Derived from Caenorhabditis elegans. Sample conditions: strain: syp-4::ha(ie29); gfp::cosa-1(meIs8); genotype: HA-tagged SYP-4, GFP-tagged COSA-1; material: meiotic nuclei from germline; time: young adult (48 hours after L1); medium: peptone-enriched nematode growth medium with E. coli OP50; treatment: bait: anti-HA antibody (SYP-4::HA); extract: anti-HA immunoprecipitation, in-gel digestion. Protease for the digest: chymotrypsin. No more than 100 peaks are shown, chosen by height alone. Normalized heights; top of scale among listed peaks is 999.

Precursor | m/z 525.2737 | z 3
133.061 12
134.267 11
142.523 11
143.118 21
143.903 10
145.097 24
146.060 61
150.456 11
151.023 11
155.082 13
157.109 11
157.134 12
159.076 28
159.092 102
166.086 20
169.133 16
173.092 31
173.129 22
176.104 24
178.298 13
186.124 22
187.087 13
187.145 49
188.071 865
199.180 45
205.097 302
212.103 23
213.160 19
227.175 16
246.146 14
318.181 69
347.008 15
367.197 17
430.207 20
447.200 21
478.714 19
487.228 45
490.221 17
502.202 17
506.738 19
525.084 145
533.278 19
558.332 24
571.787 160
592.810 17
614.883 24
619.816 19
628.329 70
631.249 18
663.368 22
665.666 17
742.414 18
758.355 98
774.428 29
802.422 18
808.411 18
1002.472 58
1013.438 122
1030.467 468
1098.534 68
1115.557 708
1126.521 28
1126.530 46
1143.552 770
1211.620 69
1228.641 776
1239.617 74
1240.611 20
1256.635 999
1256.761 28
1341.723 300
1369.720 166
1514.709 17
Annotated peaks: 159.092 Imm-W; 187.087 y1-H2O; 199.180 internal-IL-CO; 205.097 y1; 227.175 internal-IL; 318.181 y2; 430.207 b8^2; 478.714 b9-NH3^2; 487.228 b5; 619.816 b12-H2O^2; 758.355 b7; 1002.472 a10; 1013.438 b10-NH3; 1030.467 b10; 1115.557 a11; 1126.521 b11-NH3; 1143.552 b11; 1228.641 a12; 1239.617 b12-NH3; 1240.611 b12-NH3+i; 1256.635 b12; 1341.723 a13; 1369.720 b13
Putative IDs:
1) RGGSERDTNGILIW (0.99)
Formula: C67H108N22O22 | Monoisotopic mass: 1572.8009 Da | Precursor mass error: -1.0 ppm | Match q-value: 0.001 | Source protein: GB1/RHD3-type G domain-containing protein (atln-1, Q9BMU4) | Residues: 124-137 | Organism: Caenorhabditis elegans | Observed mass: 1572.799 Da